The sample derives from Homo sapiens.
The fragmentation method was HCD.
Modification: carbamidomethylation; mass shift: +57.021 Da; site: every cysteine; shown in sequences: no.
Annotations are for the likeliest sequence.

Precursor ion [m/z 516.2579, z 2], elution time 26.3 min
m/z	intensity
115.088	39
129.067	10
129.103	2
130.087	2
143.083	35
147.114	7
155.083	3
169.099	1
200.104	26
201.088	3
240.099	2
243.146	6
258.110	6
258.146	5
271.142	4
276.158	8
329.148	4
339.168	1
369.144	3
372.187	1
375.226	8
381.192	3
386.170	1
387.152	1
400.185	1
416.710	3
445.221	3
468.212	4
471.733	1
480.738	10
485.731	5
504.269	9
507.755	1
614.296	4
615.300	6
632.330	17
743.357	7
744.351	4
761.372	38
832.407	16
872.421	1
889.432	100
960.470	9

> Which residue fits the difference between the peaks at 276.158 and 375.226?
The difference is 99.068, which corresponds to valine (V), residue mass 99.068.

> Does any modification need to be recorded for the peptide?
No, nothing to report.

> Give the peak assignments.
889.432 y(8); 115.088 a(2); 761.372 y(6); 143.083 b(2); 200.104 b(3); 632.330 y(5); 832.407 y(7); 129.067 internal AG; 480.738 y(9)^2; 504.269 y(4); 960.470 y(9); 276.158 y(2); 375.226 y(3); 147.114 y(1); 743.357 y(6)-H2O; 615.300 y(5)-NH3; 258.110 internal EQ; 243.146 a(4); 258.146 y(2)-H2O; 744.351 y(6)-NH3; 271.142 b(4); 329.148 internal AEQ; 416.710 y(7)^2; 369.144 internal EQE-H2O; 445.221 y(8)^2; 201.088 internal AE; 381.192 y(6)^2; 240.099 internal EQ-H2O; 130.087 y(1)-NH3; 129.103 y(1)-H2O; 387.152 internal EQE; 372.187 y(6)-H2O^2; 386.170 internal GAEQ; 471.733 y(9)-H2O^2; 400.185 b(5)

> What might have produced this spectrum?
1) AAGAEQEVEK	99%

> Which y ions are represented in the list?
y1, y2, y3, y4, y5, y6, y7, y8 and y9.

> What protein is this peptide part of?
Flap endonuclease 1 (FEN1, P39748), residues 116 to 125.

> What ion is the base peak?
Ion y(8) is the peak at m/z 889.432: the last 8 residues (GAEQEVEK), charge 1+.

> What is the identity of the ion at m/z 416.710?
The signal at m/z 416.710 is annotated y(7)^2: the last 7 residues (AEQEVEK), charge 2+.